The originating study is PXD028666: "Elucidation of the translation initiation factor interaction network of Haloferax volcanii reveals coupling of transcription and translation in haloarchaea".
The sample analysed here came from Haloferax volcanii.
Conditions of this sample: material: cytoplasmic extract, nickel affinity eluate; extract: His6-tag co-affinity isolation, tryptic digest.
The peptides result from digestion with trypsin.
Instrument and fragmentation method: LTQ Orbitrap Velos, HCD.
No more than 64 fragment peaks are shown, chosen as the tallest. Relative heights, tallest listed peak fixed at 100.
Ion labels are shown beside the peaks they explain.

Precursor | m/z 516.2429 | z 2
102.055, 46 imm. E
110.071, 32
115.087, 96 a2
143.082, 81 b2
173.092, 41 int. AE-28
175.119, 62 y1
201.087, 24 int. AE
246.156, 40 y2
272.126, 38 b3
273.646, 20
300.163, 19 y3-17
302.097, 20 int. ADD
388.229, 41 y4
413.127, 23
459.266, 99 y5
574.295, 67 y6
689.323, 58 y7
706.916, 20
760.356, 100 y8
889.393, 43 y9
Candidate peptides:
1) AAEADDAAAAR (confidence 99%)
Modifications: none
Molecular formula: C40H66N14O18
Theoretical neutral mass: 1030.4680 Da
Precursor error: +3.2 ppm
Matched intensity: 90%
Cleavages seen: 8 of 10
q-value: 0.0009
Neutral mass: 1030.471 Da
Peptide ends: one end was not made by the enzyme
Residues whose order the peaks leave open: none